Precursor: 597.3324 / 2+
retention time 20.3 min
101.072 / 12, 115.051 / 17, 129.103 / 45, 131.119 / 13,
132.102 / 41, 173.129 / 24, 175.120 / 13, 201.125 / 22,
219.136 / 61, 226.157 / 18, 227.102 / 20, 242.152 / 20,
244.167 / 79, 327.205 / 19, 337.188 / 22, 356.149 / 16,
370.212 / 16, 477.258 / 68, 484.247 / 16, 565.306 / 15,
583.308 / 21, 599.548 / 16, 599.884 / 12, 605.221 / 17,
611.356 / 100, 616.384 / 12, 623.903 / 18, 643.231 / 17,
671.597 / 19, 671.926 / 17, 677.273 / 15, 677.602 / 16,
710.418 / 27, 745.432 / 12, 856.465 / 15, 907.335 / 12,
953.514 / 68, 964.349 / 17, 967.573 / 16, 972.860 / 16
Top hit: PEEKVPLPER
Reliability: 0.98
Modified residues: none | Monoisotopic mass: 1192.6452 Da | Precursor mass error: +4.2 ppm | Intensity explained: 24% | Cleavages seen: 5 of 9 | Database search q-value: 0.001 | Measured neutral mass: 1192.650 Da | Termini: one end was not made by the enzyme | Order taken from the database: P1-E2, P6-E9
What each peak is:
mz,ion
175.120,y(1)
227.102,b(2)
356.149,b(3)
484.247,b(4)
565.306,b(5)-H2O
583.308,b(5)
611.356,y(5)
710.418,y(6)
967.573,y(8)

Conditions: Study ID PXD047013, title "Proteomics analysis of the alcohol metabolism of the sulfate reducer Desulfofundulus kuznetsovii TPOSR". Sample from Desulfofundulus sp. TPOSR. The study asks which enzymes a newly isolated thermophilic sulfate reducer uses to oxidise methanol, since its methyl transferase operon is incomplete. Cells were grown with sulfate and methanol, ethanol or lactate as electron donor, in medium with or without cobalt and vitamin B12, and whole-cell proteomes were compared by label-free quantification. Conditions of this sample: strain: TPOSR (DSM 110707); genome: GCF_011393055.1; material: cells; treatment: methanol (20 mM) as electron donor; time: mid-exponential phase. The peptides result from digestion with trypsin. Which instrument and fragmentation? Orbitrap Exploris 480 and HCD.